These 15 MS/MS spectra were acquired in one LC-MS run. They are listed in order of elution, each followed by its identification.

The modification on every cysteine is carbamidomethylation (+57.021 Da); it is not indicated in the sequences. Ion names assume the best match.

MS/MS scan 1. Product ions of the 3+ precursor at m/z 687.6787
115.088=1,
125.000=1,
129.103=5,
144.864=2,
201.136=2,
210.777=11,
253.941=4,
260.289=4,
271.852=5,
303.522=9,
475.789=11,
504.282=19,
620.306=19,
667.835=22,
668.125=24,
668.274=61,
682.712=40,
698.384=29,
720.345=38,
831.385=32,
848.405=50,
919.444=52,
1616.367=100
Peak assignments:
  504.282 y6
  720.345 y8
  848.405 y9
  919.444 y10
  698.384 b7
  129.103 y1-H2O
  831.385 y9-NH3
ID: VDKNAAVNTQTAQTDAASGAK
Posterior probability: 90%
Competing matches: none
Intensity explained: 42%; Taxon: Chlamydomonas reinhardtii

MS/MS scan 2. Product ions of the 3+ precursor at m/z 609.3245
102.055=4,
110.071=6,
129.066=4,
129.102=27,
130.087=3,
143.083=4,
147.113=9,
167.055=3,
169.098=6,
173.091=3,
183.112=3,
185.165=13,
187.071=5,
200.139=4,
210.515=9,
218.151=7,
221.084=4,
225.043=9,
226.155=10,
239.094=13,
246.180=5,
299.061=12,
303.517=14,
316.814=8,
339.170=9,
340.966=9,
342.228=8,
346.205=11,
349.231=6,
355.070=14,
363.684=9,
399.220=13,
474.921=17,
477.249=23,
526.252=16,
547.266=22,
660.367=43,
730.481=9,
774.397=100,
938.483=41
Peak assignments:
  147.113 y1
  346.205 y3
  660.367 y7
  200.139 b2
  363.684 b6(2+)
  477.249 b8(2+)
  129.102 y1-H2O
  130.087 y1-NH3
  183.112 b2-NH3
  102.055 immonium E
  110.071 immonium H
ID: KAHLM(ox)EVQVNGGTVAQK
Posterior probability: 90%
Competing matches: none
Intensity explained: 26%

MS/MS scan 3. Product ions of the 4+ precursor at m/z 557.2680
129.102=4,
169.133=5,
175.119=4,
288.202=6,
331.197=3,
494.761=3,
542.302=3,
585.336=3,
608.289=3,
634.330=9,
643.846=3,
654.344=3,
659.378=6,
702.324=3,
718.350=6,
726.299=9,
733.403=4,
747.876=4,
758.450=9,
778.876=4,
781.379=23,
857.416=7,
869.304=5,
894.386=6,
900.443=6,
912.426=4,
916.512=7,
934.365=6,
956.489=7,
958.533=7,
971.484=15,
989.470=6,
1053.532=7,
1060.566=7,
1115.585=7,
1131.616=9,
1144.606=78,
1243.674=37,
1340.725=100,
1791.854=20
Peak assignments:
  175.119 y1
  288.202 y2
  494.761 y8(2+)
  1144.606 y10
  1243.674 y11
  1340.725 y12
  726.299 b6
  971.484 y8-NH3
  869.304 b7-NH3
ID: VCHTNNCPVGVASQREELR
Posterior probability: 90%
Competing matches: none
Intensity explained: 57%

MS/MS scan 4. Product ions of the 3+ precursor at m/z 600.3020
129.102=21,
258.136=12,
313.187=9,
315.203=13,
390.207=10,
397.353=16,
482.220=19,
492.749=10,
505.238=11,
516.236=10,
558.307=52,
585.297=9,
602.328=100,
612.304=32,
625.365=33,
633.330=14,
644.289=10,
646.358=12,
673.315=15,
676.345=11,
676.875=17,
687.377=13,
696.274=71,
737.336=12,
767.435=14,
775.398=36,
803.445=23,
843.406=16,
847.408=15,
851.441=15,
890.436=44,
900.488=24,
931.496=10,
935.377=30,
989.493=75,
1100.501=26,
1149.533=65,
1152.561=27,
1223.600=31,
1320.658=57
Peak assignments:
  890.436 y7
  1149.533 y9
  843.406 y14(2+)
  129.102 y1-H2O
  633.330 b6-NH3
ID: ILTNAHCVDHYTQVK
Posterior probability: 90%
Competing matches: none
Intensity explained: 15%; Taxon: Chlamydomonas reinhardtii

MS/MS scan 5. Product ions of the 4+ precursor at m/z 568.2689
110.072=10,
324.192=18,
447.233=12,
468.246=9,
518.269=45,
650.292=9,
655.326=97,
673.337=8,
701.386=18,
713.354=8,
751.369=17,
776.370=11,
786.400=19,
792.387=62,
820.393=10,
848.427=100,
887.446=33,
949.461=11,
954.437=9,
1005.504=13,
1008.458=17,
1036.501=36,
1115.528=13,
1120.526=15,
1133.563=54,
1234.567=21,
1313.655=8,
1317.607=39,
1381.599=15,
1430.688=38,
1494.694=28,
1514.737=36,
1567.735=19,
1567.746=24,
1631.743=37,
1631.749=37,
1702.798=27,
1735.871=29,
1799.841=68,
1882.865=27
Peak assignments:
  447.233 y4
  518.269 y5
  655.326 y6
  792.387 y7
  1005.504 y9
  1120.526 y10
  1234.567 y11
  1381.599 y12
  1494.694 y13
  1631.743 y14
  1702.798 y15
  1799.841 y16
  324.192 b3
  776.370 b7
  1036.501 b9
  1317.607 y12-CH4SO
  1430.688 y13-CH4SO
  1567.746 y14-CH4SO
  1882.865 y17-CH4SO
  110.072 immonium H
ID: (pyro)-QIVM(ox)PAHLM(ox)NDNVHHANTGR
Posterior probability: 99%
Competing matches: none
Intensity explained: 58%; Taxon: Chlamydomonas reinhardtii

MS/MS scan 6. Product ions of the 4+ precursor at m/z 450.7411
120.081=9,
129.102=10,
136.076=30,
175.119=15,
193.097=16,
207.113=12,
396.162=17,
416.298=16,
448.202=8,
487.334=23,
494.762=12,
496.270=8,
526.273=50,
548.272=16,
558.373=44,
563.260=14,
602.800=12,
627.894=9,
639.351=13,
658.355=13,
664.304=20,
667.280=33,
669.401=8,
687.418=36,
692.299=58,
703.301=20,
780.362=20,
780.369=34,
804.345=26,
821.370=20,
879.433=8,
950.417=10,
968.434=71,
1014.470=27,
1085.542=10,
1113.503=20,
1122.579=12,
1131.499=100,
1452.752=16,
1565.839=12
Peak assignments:
  175.119 y1
  416.298 y3
  487.334 y4
  558.373 y5
  687.418 y6
  658.355 y11(2+)
  1452.752 y12
  1565.839 y13
  1014.470 b8
  669.401 y6-H2O
  207.113 a2
  136.076 immonium Y
ID: AYLHREEDVEAALKR
Posterior probability: 99%
Competing matches: none
Intensity explained: 28%; Taxon: Chlamydomonas reinhardtii
Probable second peptide in the scan: GYYFTGDGCRR, 3+, precursor 451.20. Ions: y4 548.272, y7 821.370, y8 968.434, y9 1131.499

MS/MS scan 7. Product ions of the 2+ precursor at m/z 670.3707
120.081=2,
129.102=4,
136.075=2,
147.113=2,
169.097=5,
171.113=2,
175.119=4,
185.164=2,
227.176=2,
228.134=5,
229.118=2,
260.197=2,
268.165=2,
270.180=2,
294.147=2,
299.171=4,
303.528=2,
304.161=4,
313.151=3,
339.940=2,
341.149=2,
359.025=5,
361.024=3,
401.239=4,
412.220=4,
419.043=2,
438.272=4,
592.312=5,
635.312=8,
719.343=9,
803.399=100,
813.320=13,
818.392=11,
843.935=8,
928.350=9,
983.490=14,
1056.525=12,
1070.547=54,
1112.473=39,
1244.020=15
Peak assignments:
  175.119 y1
  635.312 y7
  803.399 y9
  1070.547 y12
  171.113 b2
  270.180 b3
  438.272 b5
  169.097 internal-PA
  268.165 internal-VPA
ID: GLVPAVPASASASGR
Posterior probability: 90%
Competing matches: none
Intensity explained: 48%; Taxon: Chlamydomonas reinhardtii
Probable second peptide in the scan: VQALDFSCDER, 2+, precursor 670.30. Ions: b2 228.134, b3 299.171, y2 304.161, y6 813.320, y7 928.350, y9 1112.473

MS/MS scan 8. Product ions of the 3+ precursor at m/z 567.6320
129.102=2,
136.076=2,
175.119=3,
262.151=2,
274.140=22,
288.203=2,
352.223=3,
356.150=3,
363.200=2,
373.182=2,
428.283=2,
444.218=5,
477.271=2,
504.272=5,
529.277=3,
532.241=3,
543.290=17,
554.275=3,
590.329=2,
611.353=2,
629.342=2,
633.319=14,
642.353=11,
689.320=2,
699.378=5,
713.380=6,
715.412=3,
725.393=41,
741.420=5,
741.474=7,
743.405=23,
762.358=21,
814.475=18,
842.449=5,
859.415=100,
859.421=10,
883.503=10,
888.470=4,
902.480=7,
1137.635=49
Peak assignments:
  175.119 y1
  262.151 y2
  504.272 y4
  633.319 y5
  762.358 y6
  859.415 y7
  629.342 y11(2+)
  373.182 b3
  444.218 b4
  543.290 b5
  642.353 b6
  743.405 b7
  356.150 b3-NH3
  725.393 b7-H2O
  363.200 b7-H2O(2+)
  715.412 a7
ID: RTDAVVTVPEELESR
Posterior probability: 99%
Competing matches: none
Intensity explained: 59%

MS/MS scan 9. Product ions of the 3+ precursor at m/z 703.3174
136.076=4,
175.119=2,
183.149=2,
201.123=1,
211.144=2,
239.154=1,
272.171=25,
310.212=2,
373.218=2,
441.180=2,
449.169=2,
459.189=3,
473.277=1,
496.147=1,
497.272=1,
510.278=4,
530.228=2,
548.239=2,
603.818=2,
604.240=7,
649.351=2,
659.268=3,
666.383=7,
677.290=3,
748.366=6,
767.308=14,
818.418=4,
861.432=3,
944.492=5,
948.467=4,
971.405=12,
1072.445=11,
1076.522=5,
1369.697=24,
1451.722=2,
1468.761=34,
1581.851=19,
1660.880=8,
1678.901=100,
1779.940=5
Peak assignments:
  175.119 y1
  272.171 y2
  604.240 y5
  767.308 y6
  971.405 y8
  1072.445 y9
  548.239 b5-NH3
  818.418 b8-H2O
  496.147 internal-YCGD
  136.076 immonium Y
ID: YSVSQIGTAETGFYCGDPR
Posterior probability: 90%
Competing matches: none
Intensity explained: 24%
Probable second peptide in the scan: EVTM(ox)AEYNATPLVYLQSPDRHPTR, 4+, precursor 701.85. Ions: y3 373.218, y4 510.278, y11 1369.697, y12 1468.761, y13 1581.851, y14 1678.901, y15 1779.940

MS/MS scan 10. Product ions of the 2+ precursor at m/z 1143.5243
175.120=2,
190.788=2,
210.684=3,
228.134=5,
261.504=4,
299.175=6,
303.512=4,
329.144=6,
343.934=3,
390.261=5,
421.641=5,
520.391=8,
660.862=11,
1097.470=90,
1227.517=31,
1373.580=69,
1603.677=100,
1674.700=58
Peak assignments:
  175.120 y1
  1097.470 y9
  1373.580 y11
  1603.677 y13
  1674.700 y14
  228.134 b2
  299.175 b3
  329.144 internal-QAE
ID: VQAELAATEFEGYDEEETVR
Posterior probability: 90%
Competing matches: none
Intensity explained: 82%; Taxon: Chlamydomonas reinhardtii

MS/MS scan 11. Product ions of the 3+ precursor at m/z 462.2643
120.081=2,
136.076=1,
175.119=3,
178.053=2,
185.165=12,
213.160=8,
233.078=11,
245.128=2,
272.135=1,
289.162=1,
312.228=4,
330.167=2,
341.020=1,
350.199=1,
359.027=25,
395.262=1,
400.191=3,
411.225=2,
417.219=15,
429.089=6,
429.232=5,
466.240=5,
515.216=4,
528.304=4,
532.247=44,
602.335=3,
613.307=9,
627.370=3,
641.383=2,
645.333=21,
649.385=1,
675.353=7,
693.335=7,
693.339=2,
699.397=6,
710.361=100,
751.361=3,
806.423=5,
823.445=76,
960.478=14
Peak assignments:
  175.119 y1
  289.162 y2
  417.219 y3
  532.247 y4
  645.333 y5
  960.478 y8
  213.160 b2
  312.228 b3
  641.383 b6
  272.135 y2-NH3
  400.191 y3-NH3
  515.216 y4-NH3
  185.165 a2
  330.167 internal-ITD
  429.232 internal-VITD
ID: LVVITDVIDQNR
Posterior probability: 99%
Competing matches: none
Intensity explained: 33%; Taxon: Chlamydomonas reinhardtii

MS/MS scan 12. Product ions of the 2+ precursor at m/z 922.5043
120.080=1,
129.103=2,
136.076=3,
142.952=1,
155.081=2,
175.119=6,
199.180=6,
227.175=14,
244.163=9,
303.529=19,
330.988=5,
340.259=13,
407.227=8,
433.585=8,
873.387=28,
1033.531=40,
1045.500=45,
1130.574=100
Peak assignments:
  244.163 y2
  407.227 y3
  1033.531 y10
  1130.574 y11
  227.175 b2
  340.259 b3
  129.103 y1-H2O
  199.180 a2
  136.076 immonium Y
ID: LLILCTPSNPTGAVYPK
Posterior probability: 90%
Competing matches: none
Intensity explained: 63%; Taxon: Chlamydomonas reinhardtii

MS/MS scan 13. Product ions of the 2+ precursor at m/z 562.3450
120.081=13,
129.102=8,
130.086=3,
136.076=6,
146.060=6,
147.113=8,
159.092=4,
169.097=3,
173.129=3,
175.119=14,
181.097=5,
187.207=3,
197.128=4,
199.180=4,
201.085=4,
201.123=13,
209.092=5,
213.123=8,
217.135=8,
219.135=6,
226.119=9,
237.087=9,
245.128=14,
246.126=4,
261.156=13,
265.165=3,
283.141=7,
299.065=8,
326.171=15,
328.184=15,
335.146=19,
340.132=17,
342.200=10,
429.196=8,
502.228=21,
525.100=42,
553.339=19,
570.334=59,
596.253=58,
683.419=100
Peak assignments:
  175.119 y1
  570.334 y5
  683.419 y6
  328.184 b3
  553.339 precursor-H2O(2+)
  283.141 internal-ANP
  342.200 internal-DLL
ID: VDLLLANPLR
Posterior probability: 90%
Competing matches: none
Intensity explained: 39%; Taxon: Chlamydomonas reinhardtii

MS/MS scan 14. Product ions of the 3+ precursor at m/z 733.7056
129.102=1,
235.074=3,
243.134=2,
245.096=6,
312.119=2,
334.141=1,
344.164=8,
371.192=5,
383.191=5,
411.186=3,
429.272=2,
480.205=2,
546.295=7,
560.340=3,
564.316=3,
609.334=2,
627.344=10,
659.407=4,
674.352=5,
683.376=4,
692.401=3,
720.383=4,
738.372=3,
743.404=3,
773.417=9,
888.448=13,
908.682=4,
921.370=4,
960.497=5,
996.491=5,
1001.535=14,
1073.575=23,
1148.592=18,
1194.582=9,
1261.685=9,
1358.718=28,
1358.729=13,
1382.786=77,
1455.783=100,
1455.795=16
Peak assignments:
  546.295 y4
  674.352 y5
  773.417 y6
  888.448 y7
  1001.535 y8
  1148.592 y9
  1261.685 y10
  1358.729 y11
  1455.783 y12
  312.119 b3
  411.186 b4
  480.205 b5-H2O
  383.191 a4
  235.074 internal-SM(ox)
  334.141 internal-VSM(ox)
  344.164 internal-M(ox)VP
  683.376 internal-PPLFLD
ID: (pyro)-QEAVSM(ox)VPPLFLDVQPHHR
Posterior probability: 99%
Competing matches: none
Intensity explained: 49%; Taxon: Chlamydomonas reinhardtii
Probable second peptide in the scan: IEQVPM(ox)VPLVLDDAVEGVKK, 3+, precursor 732.41. Ions: b2 243.134, b3 371.192, y5 560.340, y6 659.407, y9 960.497, y13 1382.786

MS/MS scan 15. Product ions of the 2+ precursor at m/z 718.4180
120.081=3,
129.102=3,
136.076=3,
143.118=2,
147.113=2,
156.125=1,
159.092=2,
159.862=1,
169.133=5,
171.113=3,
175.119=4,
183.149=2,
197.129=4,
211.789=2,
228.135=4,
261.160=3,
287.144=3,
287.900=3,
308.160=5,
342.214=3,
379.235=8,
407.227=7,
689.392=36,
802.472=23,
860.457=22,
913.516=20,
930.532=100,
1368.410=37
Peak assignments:
  175.119 y1
  689.392 y7
  802.472 y8
  930.532 y9
  308.160 b3
  407.227 b4
  913.516 y9-NH3
  379.235 a4
  143.118 internal-GI-CO
  169.133 internal-VP-CO
  171.113 internal-GI
  197.129 internal-VP
  228.135 internal-VQ
ID: (pyro)-QVPVVQLSSAGIVR
Posterior probability: 90%
Competing matches: none
Intensity explained: 71%; Taxon: Chlamydomonas reinhardtii

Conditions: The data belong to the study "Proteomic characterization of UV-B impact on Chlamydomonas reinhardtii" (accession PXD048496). Organism: Chlamydomonas reinhardtii. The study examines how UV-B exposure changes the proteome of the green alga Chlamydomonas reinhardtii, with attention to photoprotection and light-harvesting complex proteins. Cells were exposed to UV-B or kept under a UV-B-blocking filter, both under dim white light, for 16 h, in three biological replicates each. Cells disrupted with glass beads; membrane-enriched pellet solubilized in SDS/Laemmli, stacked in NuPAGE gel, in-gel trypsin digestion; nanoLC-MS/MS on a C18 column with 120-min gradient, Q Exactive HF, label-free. The digesting enzyme was trypsin. MS instrument: Q Exactive HF.